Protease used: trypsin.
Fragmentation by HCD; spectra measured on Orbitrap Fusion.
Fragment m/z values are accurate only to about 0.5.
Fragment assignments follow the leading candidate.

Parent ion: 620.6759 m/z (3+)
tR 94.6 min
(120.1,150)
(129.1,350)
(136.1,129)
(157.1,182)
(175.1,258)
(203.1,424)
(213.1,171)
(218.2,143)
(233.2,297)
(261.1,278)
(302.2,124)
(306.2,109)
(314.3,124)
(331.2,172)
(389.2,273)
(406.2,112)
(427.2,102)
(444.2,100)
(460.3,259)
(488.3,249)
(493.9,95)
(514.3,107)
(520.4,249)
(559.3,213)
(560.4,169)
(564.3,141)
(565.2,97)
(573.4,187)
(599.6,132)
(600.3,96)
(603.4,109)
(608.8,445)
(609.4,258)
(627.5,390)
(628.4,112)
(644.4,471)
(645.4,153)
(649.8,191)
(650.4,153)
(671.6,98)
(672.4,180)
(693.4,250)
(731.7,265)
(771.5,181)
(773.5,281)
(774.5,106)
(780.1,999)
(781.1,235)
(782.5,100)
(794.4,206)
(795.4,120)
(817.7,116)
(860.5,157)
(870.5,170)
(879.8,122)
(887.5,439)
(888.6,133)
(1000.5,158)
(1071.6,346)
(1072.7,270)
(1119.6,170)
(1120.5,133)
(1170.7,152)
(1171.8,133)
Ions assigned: 780.1 [y14^2] | 644.4 [y6] | 608.8 [b11^2] | 887.5 [y8] | 203.1 [b2] | 129.1 [y1-H2O] | 1071.6 [y10] | 773.5 [y7] | 1072.7 [y10 M+1] | 731.7 [y13^2] | 460.3 [y4] | 175.1 [a2] | 488.3 [y13^3] | 573.4 [y5] | 672.4 [b6-H2O] | 331.2 [y3] | 1000.5 [y9] | 860.5 [b8] | 645.4 [y6 M+1] | 1170.7 [y11] | 218.2 [y2] | 1171.8 [y11 M+1] | 888.6 [y8 M+1] | 136.1 [imm Y] | 314.3 [y3-NH3] | 302.2 [b3] | 774.5 [y7 M+1] | 444.2 [y8^2]
Proposed peptide: SDVPYKVAINEAIELAK
Chance of being right: 99%
Calculated mass: 1859.0040 Da
Error: +1.0 ppm
Bond coverage: 13 of 16
Precursor neutral mass: 1859.006 Da
Order not fixed by the main ion series: S1-D2, Y5-K6, A16-K17